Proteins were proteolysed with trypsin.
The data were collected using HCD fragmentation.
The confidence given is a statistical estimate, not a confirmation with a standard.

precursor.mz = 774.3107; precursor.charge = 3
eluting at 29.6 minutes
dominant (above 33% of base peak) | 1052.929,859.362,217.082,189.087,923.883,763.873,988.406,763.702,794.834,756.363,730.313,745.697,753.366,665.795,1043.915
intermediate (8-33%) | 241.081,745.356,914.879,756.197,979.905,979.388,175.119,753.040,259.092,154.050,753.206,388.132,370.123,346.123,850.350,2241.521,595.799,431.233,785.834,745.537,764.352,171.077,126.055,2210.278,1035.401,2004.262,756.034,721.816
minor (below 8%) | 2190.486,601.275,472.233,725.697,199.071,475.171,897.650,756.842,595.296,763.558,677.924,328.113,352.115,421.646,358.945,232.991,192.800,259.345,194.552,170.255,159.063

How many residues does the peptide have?
Number of residues: 18.

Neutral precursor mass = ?
It is 2319.910 Da, since (m/z − 1.00728) × 3 gives that value.

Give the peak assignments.
y1 175.12, a2 189.09, b2-H2O 199.07, b2 217.08, internal-EE-H2O 241.08, internal-EE 259.09, b3-H2O 328.11, b3 346.12, internal-EEE-H2O 370.12, internal-EEE 388.13, y7++ 472.23, b4 475.17, y9++ 601.28, y10++ 665.80, y11-NH3++ 721.82, y11++ 730.31, y12-H2O++ 785.83, y12++ 794.83, y13-H2O++ 850.35, y13++ 859.36, y14-H2O++ 914.88, y14++ 923.88, y15-H2O++ 979.39, y15-NH3++ 979.91, y15++ 988.41, y16-H2O++ 1043.92, y16++ 1052.93

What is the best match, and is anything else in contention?
SEEEEEEEEEEEEEQPRR
Reliability: 99%

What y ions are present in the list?
y1, y7, y9, y10, y11, y12, y13, y14, y15 and y16.

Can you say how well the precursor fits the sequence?
The m/z calculates to 774.3106, so the error is +0.2 ppm.